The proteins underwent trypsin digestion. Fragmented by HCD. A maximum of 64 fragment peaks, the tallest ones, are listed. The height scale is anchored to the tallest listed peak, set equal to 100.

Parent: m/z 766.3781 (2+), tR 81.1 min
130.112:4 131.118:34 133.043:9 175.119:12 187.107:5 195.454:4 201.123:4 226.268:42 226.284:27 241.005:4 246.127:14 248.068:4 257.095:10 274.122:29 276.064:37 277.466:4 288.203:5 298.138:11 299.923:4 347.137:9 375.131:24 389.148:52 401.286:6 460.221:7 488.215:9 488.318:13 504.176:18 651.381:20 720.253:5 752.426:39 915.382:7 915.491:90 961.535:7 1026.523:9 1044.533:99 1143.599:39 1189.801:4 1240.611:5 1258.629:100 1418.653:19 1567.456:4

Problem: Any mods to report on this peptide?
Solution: Yep: carbamidomethylation on C2.

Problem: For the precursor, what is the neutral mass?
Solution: Multiplying (m/z − 1.00728) by 2 gives a neutral mass of 1530.742 Da.

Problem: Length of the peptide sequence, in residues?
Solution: It contains 12 residues.

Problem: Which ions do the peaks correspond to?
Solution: y1 = 175.119; y2 = 288.203; y3 = 401.286; y4 = 488.318; y5 = 651.381; y6 = 752.426; y7 = 915.491; y8 = 1044.533; y9 = 1143.599; y10 = 1258.629; y11 = 1418.653; b2 = 274.122; b3 = 389.148; b4 = 488.215; y8-H2O = 1026.523; y10-H2O = 1240.611; a2 = 246.127; a4 = 460.221; SI internal = 201.123; C(+57.02)D-CO internal = 248.068; C(+57.02)D internal = 276.064; C(+57.02)DV internal = 375.131; C(+57.02)DVE internal = 504.176; C(cam) immonium = 133.043

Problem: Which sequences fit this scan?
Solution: IC(+57.02)DVEYTYSIIR
Match confidence: confident, 99%